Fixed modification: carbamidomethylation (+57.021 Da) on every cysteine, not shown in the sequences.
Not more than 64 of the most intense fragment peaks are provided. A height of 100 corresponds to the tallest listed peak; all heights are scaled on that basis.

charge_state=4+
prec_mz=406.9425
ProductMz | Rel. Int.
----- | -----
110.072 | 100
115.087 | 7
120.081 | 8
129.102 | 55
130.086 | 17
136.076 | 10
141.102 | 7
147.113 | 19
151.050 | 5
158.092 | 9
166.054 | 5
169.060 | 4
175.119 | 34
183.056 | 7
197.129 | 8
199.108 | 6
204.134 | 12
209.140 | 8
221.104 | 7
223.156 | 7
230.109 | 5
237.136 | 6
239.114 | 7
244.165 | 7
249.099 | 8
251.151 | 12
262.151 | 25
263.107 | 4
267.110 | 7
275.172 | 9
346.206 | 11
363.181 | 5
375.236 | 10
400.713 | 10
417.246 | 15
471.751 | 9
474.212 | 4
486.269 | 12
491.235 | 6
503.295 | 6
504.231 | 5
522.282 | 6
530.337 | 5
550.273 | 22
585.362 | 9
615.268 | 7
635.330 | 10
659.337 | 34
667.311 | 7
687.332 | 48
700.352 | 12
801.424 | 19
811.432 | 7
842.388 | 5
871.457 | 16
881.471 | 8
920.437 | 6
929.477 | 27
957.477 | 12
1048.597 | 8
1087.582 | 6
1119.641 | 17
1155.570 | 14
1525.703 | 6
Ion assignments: immonium H (110.072), y1 (175.119), y2 (262.151), y4-NH3 (486.269), y3 (375.236), y1-NH3 (158.092), b2-H2O (249.099), b5-H2O (615.268), b2 (267.110), a2 (239.114), y4 (503.295), int HTHQ (504.231), b7-H2O (842.388)
Putative IDs:
1. EHTHQINDM[+15.9949]QLSR (90%)
Formula: C65H105N23O24S
Theoretical neutral mass: 1623.7424 Da
Precursor error: -0.9 ppm
Share of listed intensity explained: 28%
Observed mass: 1623.741 Da

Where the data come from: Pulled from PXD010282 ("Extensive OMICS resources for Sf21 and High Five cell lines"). Species listed for the study: Spodoptera frugiperda and Trichoplusia ni. Experimental condition: strain: Sf21; material: cells; extract: tryptic peptides, high pH reversed-phase prefractionated; method: MaxQuant Andromeda peak list, HCD FTMS. Cleaved with trypsin. The software merged each recognised isotope cluster into one peak at charge 1.